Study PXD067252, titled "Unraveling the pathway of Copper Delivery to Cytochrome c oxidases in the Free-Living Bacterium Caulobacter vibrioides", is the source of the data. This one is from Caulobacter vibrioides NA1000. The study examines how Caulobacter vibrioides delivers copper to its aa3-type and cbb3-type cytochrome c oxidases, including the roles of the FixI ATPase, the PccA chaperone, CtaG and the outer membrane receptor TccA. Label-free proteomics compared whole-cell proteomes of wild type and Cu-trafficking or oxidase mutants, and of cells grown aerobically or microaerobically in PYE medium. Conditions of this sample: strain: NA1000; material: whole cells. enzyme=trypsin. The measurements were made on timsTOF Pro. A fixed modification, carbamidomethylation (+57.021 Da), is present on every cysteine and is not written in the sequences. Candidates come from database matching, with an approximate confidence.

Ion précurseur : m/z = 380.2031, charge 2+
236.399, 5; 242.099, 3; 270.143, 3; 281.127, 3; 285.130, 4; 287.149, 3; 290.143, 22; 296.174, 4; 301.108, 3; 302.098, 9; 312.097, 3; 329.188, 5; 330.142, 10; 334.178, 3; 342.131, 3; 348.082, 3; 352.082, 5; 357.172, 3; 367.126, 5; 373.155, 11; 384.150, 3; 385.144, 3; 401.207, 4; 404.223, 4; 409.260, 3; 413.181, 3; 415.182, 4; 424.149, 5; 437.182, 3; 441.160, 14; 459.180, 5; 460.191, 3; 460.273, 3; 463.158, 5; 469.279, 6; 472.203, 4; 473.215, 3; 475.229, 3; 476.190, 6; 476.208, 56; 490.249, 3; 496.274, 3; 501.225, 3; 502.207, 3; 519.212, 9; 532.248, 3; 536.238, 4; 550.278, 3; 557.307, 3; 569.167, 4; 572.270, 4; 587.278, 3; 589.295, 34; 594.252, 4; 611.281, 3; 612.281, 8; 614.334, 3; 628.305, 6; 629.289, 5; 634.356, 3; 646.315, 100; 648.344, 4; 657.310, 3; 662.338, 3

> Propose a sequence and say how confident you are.
LGLGEDR (95%)

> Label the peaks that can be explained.
y2 = 290.143, int(GED) = 302.098, int(LGED) = 415.182, y4-NH3 = 459.180, y4 = 476.208, y5-NH3 = 572.270, y5 = 589.295, y6-H2O = 628.305, y6-NH3 = 629.289, y6 = 646.315

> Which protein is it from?
5-methylcytosine-specific restriction enzyme MRR (CCNA_00658, A0A0H3C4A5), residues 245 to 251.

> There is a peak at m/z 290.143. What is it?
m/z: 290.143 | Ion: y2 | Description: the last 2 residues (DR), charge 1+

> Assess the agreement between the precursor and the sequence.
The expected m/z is 380.2034, making the error -0.8 ppm.

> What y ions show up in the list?
y2, y4, y5 and y6.